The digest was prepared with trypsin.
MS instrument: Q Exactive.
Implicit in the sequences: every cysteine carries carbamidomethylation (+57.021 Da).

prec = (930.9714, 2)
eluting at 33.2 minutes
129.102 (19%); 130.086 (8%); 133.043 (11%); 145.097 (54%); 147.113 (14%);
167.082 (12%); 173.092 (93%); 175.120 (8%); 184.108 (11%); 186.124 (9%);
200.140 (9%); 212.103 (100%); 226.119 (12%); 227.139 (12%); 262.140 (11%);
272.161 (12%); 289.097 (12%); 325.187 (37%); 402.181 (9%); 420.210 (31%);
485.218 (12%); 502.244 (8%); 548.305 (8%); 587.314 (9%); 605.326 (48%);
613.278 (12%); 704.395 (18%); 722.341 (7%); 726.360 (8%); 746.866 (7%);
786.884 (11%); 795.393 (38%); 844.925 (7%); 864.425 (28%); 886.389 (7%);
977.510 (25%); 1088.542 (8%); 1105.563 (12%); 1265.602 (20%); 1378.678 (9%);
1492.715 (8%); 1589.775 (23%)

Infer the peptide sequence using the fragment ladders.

The precursor's neutral mass is 1859.928 Da, given m/z 930.9714 and charge 2+.

y-ion series, C-terminus onward, starting at 19.018 (water plus a proton):
y1 147.113: +128.095 = K
y2 262.140: +115.027 = D
y4 420.210: +158.070 = perhaps A + S, or G + T (order unknown)
y5 548.305: +128.095 = K
y6 605.326: +57.021 = G
y7 704.395: +99.069 = V
y8 864.425: +160.030 = C(+57.02)
y9 977.510: +113.085 = L/I
y10 1105.563: +128.053 = Q
y11 1265.602: +160.039 = C(+57.02)
y12 1378.678: +113.076 = L/I
y13 1492.715: +114.037 = N
y14 1589.775: +97.060 = P
Delta (MH+ - last y): 271.16 = residues left unassigned

Here is the b series, read from the N-terminus and starting from a proton (1.007):
b2 173.092: +172.085 = perhaps A + T (order unknown)
b3 272.161: +99.069 = V

That gives (172.085 Da)VPNLCQLCVGK(158.070 Da)DK; these steps do not settle the rest. Read L as L or I.

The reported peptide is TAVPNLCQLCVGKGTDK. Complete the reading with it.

172.085: TA, 172.085 by calculation
158.070: GT, 158.069 by calculation
The whole peptide comes to 1859.923 Da, against 1859.928 measured.

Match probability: 0.99
Matched peaks: 129.10 (y1-H2O); 130.09 (y1-NH3); 133.04 (imm. C(cam)); 145.10 (a2); 147.11 (y1); 173.09 (b2); 184.11 (internal PN-CO); 186.12 (internal GK); 212.10 (internal PN); 262.14 (y2); 272.16 (b3); 289.10 (internal CQ); 325.19 (internal PNL); 402.18 (internal LCQ); 420.21 (y4); 485.22 (internal PNLC); 548.31 (y5); 587.31 (y6-H2O); 605.33 (y6); 613.28 (internal PNLCQ); 704.40 (y7); 726.36 (internal PNLCQL); 746.87 (y13++); 786.88 (y14-NH3++); 795.39 (y14++); 844.93 (y15++); 864.43 (y8); 977.51 (y9); 1088.54 (y10-NH3); 1105.56 (y10); 1265.60 (y11); 1378.68 (y12); 1492.72 (y13); 1589.78 (y14)